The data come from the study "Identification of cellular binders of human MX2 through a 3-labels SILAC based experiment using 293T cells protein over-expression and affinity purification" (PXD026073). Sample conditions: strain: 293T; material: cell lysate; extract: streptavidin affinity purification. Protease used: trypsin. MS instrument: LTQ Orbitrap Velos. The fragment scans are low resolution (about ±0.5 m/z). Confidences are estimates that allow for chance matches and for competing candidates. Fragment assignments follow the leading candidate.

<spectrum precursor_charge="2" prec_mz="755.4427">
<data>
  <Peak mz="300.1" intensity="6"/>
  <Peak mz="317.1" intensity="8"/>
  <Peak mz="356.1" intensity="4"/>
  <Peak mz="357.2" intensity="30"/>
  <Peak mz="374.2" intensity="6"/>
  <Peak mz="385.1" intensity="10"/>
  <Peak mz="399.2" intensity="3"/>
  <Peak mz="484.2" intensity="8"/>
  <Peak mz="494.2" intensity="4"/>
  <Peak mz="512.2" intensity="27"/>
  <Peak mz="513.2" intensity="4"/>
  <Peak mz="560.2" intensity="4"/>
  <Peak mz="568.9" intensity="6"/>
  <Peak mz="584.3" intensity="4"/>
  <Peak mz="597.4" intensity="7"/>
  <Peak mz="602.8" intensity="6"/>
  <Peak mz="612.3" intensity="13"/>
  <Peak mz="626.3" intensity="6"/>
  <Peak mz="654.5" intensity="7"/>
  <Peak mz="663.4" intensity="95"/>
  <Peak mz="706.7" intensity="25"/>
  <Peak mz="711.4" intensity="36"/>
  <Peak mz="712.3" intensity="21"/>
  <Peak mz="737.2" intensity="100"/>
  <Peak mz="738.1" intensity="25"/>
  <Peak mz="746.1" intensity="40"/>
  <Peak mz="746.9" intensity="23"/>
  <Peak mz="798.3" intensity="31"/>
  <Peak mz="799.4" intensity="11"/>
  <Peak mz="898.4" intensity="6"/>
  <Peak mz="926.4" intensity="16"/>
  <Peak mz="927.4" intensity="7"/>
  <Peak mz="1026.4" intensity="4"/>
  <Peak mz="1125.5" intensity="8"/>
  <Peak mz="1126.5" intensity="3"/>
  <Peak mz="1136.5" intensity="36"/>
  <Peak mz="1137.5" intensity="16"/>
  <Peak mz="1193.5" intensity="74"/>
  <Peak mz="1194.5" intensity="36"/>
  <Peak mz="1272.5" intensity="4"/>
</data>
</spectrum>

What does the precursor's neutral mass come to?
Mass (neutral) 1508.871 Da, computed as (m/z − 1.00728) × 2.

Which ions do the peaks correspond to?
{"y3": 385.1, "y4": 484.2, "y5": 612.3, "y6": 711.4, "y7": 798.3, "y8": 926.4, "y10": 1136.5, "y10^2": 568.9, "y11": 1193.5, "y11^2": 597.4, "y12^2": 663.4, "y13^2": 706.7, "b3": 317.1, "b4": 374.2, "b6": 584.3, "b9": 898.4, "b10": 1026.4, "b11": 1125.5, "b12": 1272.5, "y12-H2O^2": 654.5, "b3-NH3": 300.1, "b4-H2O": 356.1, "b4-NH3": 357.2, "precursor-H2O^2": 746.1, "y8 M+1": 927.4, "b11 M+1": 1126.5, "y10 M+1": 1137.5, "y11 M+1": 1194.5}

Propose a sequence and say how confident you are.
PSK[Label:2H(4)]GPLQSVQVFGR[Label:13C(6)] 99%

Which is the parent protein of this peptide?
Small ribosomal subunit protein uS9 (RPS16, P62249), residues 2 to 15.